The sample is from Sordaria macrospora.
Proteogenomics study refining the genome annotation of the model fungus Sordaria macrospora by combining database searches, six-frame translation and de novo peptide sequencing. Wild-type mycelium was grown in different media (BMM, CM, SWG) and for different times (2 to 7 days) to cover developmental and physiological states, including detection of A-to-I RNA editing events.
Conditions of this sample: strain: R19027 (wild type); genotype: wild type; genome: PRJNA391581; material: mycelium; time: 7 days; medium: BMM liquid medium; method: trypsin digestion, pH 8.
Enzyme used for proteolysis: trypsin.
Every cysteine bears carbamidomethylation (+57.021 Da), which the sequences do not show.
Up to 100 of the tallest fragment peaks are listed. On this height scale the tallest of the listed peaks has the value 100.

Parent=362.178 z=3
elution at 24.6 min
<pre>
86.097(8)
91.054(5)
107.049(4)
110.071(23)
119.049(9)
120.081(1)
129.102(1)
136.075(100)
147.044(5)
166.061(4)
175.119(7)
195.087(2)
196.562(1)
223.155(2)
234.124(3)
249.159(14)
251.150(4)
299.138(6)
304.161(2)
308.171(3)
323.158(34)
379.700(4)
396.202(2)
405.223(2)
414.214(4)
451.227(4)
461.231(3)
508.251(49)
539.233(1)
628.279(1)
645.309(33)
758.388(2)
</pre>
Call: YYIHGFER
Confidence: 0.99
Modified residues: none | Matched intensity: 85% | Observed mass: 1083.512 Da
Annotation:
  86.097 imm(L/I)
  110.071 imm(H)
  120.081 imm(F)
  136.075 imm(Y)
  175.119 y1
  195.087 internal-HG
  223.155 internal-IH-28
  251.150 internal-IH
  299.138 a2
  304.161 y2
  308.171 internal-IHG
  323.158 y5^2
  379.700 y6^2
  414.214 internal-YIH
  451.227 y3
  461.231 y7^2
  508.251 y4
  628.279 y5-17
  645.309 y5
  758.388 y6